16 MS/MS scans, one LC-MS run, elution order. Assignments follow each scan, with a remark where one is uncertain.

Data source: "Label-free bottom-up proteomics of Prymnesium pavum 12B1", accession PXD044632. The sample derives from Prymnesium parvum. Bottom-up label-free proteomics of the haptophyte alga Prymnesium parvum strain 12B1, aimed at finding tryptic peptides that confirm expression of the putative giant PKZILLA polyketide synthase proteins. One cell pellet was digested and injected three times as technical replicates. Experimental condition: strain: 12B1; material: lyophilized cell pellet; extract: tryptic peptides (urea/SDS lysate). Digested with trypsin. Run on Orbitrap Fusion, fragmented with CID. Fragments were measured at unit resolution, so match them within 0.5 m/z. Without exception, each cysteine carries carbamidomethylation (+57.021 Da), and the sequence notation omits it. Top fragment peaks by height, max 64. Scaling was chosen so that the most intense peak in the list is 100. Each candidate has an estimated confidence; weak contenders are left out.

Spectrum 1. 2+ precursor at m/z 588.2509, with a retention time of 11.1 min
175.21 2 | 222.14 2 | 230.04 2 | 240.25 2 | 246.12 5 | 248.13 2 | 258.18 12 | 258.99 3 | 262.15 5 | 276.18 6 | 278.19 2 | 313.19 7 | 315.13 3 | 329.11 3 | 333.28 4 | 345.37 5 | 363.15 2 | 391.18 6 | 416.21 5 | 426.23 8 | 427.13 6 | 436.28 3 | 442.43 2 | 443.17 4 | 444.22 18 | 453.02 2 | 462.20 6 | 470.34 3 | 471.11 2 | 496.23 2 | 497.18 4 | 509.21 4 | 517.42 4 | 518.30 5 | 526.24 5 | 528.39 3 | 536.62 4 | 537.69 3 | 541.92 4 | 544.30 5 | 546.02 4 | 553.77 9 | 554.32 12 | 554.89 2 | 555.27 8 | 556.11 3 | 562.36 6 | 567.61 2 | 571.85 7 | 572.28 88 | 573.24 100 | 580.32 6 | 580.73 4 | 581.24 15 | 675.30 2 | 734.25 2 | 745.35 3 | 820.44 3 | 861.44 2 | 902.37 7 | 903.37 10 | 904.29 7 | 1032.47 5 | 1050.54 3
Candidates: no confident match

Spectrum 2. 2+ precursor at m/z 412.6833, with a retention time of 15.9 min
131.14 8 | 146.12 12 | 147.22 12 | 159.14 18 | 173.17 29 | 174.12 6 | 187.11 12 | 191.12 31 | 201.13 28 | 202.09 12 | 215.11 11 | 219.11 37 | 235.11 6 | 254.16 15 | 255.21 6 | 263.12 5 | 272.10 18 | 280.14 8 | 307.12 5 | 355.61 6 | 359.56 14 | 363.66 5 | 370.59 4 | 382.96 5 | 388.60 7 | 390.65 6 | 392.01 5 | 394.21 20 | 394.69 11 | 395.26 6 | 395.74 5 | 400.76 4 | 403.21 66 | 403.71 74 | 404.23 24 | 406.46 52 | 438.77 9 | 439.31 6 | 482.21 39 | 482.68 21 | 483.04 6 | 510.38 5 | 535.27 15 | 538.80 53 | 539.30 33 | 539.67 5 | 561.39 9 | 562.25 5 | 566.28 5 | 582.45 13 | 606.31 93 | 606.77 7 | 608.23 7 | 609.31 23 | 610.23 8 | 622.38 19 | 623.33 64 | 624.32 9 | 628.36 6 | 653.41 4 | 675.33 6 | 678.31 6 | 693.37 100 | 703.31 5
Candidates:
- MSAEVCK - 95%
Formula: C32H57N9O12S2
Ion assignments:
307.12 y2
535.27 y4
606.31 y5
693.37 y6
219.11 b2
678.31 b6
675.33 y6-H2O
201.13 b2-H2O
272.10 b3-H2O
191.12 a2
403.71 parent-H2O++

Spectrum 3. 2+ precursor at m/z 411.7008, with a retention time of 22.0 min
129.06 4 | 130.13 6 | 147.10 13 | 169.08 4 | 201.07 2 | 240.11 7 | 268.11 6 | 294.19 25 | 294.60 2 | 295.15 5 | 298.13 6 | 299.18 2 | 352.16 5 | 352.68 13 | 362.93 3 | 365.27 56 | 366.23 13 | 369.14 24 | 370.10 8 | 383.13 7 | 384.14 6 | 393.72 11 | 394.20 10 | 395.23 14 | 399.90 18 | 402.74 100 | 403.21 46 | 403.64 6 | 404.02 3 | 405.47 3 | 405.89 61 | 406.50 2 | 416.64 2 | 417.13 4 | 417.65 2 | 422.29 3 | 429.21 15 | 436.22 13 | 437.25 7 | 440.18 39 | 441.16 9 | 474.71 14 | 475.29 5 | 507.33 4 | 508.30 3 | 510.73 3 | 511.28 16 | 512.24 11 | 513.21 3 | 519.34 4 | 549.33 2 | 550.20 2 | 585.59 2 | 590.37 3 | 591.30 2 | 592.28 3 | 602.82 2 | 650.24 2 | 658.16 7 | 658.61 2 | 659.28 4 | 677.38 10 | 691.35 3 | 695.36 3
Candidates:
- EGEAAAFK - 95%
Formula: C36H55N9O13
Ion assignments:
147.10 y1
294.19 y2
365.27 y3
436.22 y4
507.33 y5
129.06 y1-H2O
130.13 y1-NH3
169.08 b2-H2O
298.13 b3-H2O
369.14 b4-H2O
440.18 b5-H2O
511.28 b6-H2O
402.74 parent-H2O++
366.23 y3 isotope
370.10 b4-H2O isotope
441.16 b5-H2O isotope

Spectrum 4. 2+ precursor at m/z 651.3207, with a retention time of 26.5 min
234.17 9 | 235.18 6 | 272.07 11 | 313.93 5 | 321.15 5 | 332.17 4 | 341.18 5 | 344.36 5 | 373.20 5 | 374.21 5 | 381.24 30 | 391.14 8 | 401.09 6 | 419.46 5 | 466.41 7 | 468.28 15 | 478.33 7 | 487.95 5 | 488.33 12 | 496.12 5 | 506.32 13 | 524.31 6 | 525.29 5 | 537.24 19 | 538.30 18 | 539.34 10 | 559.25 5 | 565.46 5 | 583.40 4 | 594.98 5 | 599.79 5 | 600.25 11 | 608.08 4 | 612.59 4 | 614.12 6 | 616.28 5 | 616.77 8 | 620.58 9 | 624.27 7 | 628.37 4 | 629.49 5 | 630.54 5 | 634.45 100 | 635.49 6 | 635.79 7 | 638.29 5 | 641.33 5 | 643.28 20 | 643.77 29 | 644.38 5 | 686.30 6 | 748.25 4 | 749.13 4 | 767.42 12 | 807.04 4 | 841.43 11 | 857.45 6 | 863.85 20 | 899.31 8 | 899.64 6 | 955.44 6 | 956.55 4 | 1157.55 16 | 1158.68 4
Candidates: no reliable match

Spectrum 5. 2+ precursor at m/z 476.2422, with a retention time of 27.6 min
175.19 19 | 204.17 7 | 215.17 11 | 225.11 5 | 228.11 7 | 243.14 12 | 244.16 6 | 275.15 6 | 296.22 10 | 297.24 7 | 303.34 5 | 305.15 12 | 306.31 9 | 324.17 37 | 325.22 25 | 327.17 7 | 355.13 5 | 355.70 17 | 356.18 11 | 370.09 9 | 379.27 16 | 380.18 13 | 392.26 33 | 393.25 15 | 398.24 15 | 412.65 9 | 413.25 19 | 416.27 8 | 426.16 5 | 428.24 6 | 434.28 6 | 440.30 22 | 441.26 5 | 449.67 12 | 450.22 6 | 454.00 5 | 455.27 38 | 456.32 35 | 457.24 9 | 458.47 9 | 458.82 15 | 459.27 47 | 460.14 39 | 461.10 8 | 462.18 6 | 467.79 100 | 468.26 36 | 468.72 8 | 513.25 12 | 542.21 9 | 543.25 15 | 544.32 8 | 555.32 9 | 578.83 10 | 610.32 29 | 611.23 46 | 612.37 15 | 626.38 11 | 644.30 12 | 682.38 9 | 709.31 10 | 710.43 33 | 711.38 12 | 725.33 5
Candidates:
- EIVMSSTGK - 75%
- none of these - 25%
Ion assignments:
204.17 y2
305.15 y3
392.26 y4
610.32 y6
709.31 y7
243.14 b2
225.11 b2-H2O
324.17 b3-H2O
455.27 b4-H2O
542.21 b5-H2O
215.17 a2

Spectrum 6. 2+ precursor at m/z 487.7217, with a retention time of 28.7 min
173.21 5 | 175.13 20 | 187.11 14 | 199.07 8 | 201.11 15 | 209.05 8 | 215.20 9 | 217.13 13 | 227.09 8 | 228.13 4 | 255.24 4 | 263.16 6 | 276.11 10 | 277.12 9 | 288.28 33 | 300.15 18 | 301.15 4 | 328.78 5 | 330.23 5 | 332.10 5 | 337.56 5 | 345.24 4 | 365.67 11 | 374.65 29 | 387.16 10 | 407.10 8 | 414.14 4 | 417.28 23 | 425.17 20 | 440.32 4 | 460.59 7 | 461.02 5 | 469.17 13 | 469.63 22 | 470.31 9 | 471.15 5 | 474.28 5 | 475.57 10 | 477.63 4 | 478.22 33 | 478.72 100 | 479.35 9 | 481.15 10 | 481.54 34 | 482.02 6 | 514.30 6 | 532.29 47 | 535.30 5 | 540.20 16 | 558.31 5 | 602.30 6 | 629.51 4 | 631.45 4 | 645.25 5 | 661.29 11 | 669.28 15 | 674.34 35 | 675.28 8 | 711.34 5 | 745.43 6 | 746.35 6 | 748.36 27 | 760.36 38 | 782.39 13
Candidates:
- EPSEDELR - 95%
Formula: C39H63N11O18
Ion assignments:
175.13 y1
288.28 y2
417.28 y3
532.29 y4
661.29 y5
748.36 y6
374.65 y6++
227.09 b2
558.31 b5
514.30 y4-H2O
209.05 b2-H2O
425.17 b4-H2O
540.20 b5-H2O
669.28 b6-H2O
782.39 b7-H2O
199.07 a2
478.72 parent-H2O++

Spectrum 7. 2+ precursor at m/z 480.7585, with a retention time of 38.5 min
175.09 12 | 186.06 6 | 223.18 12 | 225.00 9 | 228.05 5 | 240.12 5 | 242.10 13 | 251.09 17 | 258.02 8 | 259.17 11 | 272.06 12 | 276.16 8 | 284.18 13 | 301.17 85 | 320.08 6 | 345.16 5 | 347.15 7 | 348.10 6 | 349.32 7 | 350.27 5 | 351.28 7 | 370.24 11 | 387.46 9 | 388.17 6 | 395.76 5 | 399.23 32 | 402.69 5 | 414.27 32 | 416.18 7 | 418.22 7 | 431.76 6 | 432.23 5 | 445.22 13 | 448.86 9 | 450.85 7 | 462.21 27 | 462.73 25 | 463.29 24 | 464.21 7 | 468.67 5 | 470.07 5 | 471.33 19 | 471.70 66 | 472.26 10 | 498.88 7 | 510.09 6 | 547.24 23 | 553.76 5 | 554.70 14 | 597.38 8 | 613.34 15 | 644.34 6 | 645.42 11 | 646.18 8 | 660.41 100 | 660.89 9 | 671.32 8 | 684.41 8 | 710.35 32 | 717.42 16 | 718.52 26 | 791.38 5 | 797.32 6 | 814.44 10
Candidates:
- YHIETLGK - 90%
Formula: C44H69N11O13
Ion assignments:
418.22 y4
547.24 y5
660.41 y6
399.23 y7++
301.17 b2
414.27 b3
644.34 b5
814.44 b7
186.06 y2-H2O
471.70 parent-H2O++

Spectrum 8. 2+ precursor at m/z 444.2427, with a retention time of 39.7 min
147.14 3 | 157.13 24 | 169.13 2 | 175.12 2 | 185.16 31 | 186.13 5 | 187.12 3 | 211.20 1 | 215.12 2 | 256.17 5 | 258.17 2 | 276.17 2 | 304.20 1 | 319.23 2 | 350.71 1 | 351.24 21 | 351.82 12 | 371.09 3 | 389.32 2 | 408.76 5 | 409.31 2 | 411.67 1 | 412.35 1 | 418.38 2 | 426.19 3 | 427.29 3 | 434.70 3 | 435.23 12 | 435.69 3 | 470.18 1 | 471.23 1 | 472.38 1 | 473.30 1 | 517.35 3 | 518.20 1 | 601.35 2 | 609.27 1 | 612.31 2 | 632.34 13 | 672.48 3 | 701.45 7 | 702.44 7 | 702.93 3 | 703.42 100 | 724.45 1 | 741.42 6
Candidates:
- ALNAEIEK - 80%
- ALANEIEK - 10%
Ion assignments for the leading candidate:
147.14 y1
276.17 y2
703.42 y6
408.76 y7++
185.16 b2
741.42 b7
157.13 a2
435.23 parent-H2O++

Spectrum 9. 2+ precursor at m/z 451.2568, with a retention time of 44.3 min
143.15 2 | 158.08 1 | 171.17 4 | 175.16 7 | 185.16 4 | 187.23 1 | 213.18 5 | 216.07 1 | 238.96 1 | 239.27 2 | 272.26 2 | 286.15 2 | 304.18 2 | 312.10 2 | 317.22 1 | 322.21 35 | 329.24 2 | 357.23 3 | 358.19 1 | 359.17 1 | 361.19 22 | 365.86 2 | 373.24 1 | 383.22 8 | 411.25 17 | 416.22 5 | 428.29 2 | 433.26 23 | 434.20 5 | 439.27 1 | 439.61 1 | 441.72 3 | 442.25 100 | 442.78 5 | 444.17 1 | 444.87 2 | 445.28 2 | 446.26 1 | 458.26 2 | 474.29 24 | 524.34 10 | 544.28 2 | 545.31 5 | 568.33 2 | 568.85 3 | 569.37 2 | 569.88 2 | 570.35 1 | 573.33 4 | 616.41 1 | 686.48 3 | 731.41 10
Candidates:
- QSLVLGER - 90%
Formula: C38H68N12O13
Ion assignments:
175.16 y1
361.19 y3
474.29 y4
573.33 y5
686.48 y6
329.24 b3
428.29 b4
411.25 b4-NH3
524.34 b5-NH3
442.25 parent-H2O++

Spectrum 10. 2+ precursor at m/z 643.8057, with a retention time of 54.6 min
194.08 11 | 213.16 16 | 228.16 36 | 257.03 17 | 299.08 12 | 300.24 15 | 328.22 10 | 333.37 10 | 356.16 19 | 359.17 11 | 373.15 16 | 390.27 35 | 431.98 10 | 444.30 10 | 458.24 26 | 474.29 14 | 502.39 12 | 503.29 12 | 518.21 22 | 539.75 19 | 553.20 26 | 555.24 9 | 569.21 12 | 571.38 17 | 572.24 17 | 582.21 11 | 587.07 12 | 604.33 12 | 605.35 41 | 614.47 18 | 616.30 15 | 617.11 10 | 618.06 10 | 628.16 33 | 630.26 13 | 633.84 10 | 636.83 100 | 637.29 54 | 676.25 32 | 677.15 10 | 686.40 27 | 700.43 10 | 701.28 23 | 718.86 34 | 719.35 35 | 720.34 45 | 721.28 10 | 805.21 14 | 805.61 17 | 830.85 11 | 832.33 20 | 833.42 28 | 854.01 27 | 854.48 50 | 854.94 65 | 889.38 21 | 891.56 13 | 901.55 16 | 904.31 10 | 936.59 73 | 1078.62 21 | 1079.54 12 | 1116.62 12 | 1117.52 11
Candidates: unassigned

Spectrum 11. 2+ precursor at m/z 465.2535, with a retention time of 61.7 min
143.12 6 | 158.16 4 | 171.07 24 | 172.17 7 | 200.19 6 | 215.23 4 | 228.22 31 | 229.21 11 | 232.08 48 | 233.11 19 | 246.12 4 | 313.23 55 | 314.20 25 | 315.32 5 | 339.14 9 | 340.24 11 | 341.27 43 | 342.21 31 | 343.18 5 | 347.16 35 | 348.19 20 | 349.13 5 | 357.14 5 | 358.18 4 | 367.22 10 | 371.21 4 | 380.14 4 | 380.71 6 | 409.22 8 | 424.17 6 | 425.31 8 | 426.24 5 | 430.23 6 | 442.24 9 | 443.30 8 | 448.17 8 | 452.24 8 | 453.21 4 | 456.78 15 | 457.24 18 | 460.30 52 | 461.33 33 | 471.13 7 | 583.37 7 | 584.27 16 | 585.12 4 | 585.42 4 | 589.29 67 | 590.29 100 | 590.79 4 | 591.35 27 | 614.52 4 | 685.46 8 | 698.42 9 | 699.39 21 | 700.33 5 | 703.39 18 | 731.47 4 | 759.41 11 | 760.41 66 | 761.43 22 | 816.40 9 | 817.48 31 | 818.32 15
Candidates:
- LGGLELDGR - 60%
- GLGIELDGR - 35%
Ion assignments for the leading candidate:
232.08 y2
347.16 y3
460.30 y4
589.29 y5
759.41 y7
816.40 y8
171.07 b2
228.22 b3
341.27 b4
583.37 b6
698.42 b7
158.16 y1-NH3
452.24 b5-H2O
143.12 a2
200.19 a3
442.24 y4-H2O or a5

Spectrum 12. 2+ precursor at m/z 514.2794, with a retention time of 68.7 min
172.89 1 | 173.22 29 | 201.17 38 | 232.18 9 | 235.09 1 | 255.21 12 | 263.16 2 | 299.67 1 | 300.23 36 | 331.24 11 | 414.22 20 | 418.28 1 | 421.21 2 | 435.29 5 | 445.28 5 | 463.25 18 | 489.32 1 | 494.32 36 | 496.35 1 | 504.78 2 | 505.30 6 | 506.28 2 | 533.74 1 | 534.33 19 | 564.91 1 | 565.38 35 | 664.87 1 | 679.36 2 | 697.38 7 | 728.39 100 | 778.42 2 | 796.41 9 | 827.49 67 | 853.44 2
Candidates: no reliable match

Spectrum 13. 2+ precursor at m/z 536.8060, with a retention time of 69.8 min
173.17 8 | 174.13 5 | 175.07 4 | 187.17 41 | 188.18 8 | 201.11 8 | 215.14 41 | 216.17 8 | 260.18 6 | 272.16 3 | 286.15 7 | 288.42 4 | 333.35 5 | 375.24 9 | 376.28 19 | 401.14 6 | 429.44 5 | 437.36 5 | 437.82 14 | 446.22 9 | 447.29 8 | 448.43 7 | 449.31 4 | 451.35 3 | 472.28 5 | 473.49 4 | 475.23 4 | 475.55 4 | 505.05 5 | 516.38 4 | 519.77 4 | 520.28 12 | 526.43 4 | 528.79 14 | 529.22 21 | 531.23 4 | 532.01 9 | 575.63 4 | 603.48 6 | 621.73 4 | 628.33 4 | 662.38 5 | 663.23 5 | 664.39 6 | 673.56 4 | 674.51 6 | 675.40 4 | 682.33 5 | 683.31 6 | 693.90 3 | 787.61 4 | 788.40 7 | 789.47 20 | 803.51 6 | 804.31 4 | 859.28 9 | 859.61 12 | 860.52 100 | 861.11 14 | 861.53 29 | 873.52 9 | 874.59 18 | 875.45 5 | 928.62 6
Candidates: not identified

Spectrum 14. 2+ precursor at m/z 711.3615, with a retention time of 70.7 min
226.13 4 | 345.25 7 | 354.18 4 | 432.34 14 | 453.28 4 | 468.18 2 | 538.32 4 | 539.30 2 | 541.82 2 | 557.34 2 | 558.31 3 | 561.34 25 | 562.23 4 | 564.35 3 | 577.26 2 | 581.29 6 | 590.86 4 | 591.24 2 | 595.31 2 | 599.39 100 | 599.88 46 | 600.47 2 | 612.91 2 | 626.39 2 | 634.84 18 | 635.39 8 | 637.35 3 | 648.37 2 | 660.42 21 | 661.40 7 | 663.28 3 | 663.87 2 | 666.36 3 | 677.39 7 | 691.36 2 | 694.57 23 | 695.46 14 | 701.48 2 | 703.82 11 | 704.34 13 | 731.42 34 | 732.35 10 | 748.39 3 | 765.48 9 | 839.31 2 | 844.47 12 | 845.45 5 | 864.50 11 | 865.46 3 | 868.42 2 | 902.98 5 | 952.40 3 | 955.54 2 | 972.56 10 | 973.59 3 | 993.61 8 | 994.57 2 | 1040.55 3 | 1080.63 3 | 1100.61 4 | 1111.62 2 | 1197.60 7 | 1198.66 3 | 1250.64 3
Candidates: unassigned

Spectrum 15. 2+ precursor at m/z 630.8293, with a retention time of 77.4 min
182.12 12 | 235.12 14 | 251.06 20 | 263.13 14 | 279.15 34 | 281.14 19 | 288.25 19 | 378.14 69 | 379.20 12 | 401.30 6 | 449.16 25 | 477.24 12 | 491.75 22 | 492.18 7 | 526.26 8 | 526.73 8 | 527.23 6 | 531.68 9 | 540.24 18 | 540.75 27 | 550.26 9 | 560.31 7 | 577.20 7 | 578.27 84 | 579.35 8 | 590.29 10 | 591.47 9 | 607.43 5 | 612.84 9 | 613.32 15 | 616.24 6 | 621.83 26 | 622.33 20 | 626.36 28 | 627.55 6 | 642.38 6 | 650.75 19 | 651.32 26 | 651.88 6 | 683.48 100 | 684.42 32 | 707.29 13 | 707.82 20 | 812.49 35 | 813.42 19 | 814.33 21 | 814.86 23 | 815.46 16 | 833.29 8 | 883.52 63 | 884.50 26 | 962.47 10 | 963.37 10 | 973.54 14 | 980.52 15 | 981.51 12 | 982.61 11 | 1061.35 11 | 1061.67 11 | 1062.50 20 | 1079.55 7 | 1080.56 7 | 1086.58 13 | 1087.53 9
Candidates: unassigned

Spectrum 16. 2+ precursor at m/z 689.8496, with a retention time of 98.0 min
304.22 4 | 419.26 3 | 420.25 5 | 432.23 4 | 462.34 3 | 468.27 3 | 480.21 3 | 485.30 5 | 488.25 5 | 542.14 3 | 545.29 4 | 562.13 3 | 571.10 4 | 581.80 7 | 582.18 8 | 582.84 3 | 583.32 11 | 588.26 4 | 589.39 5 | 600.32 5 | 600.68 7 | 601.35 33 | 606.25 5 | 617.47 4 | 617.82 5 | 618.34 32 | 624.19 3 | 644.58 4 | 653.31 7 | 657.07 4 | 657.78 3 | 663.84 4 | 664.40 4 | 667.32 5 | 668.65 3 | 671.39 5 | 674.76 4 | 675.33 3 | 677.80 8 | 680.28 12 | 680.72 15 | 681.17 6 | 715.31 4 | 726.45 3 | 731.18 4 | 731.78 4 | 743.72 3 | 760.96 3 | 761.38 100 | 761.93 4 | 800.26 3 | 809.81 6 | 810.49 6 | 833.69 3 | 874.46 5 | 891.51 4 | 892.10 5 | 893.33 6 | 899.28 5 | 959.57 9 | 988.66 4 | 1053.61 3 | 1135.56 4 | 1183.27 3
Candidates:
- GSVFNLPPFDASK - 99%
Formula: C64H95N15O19
Ion assignments:
420.25 y4
664.40 y6
761.38 y7
874.46 y8
1135.56 y10
618.34 b6
715.31 b7
959.57 b9
488.25 b5-NH3
600.32 b6-H2O
601.35 b6-NH3
680.72 parent-H2O++